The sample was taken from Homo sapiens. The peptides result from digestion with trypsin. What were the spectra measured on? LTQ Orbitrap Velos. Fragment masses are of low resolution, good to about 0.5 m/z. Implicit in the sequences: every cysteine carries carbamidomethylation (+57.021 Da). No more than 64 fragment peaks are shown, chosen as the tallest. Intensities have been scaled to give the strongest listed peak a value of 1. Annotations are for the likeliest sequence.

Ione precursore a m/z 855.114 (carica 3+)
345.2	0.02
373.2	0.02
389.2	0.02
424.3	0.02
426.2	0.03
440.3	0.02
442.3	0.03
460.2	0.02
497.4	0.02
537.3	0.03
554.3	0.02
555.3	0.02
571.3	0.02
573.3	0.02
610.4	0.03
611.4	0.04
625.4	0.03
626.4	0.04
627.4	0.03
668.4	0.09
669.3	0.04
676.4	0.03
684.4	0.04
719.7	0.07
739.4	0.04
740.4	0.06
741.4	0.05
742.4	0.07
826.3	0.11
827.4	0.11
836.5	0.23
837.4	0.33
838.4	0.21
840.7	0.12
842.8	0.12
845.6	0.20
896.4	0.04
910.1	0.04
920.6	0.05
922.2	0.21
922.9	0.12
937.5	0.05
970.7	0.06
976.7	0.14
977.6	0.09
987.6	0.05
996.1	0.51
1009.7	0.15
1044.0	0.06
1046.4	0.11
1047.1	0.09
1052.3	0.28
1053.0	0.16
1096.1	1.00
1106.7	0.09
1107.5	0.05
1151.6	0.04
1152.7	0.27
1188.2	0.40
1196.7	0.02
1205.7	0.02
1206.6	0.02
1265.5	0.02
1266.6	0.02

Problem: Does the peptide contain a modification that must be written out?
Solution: Yes, a heavy SILAC label on K19 and a heavy SILAC label on K22.

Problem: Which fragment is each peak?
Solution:
373.2,b4+
497.4,y8++
676.4,y11++
826.3,y21+++
842.8,b15++
976.7,y8-NH3+
977.6,y8-NH3+ 13C
996.1,y16++
1052.3,y17++
1096.1,y18++
1152.7,y19++ or b20-H2O++
1188.2,y20++

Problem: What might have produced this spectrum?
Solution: STAISLFYELSENDLNFIK(+8.01)QSK(+8.01)
Reliability: 99%

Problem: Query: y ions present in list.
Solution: y8, y11, y16, y17, y18, y20 and y21.

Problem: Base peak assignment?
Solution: The ion y18++ accounts for m/z 1096.1: the last 18 residues (SLFYELSENDLNFIKQSK), charge 2+.

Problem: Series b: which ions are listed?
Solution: b4 and b15.